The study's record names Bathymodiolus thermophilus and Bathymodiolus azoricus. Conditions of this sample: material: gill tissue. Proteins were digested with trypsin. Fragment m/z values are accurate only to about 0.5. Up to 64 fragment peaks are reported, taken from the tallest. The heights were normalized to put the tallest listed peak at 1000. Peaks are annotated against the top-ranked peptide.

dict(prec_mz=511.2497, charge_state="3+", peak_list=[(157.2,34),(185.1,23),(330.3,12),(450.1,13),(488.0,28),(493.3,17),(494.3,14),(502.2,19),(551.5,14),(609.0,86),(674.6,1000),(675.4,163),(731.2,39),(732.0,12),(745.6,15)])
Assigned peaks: 609.0 [y9 2+], 674.6 [y10 2+], 731.2 [y11 2+], 488.0 [y11 3+], 185.1 [b2], 157.2 [a2]
Peptide matches:
1. ALMDELYEEYKK (prob. 90%)
PTMs: none | Formula: C69H106N14O23S | Mass error: -0.2 ppm | Explained intensity: 81% | Backbone bonds with an ion: 3 of 11 | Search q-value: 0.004 | Measured neutral mass: 1530.727 Da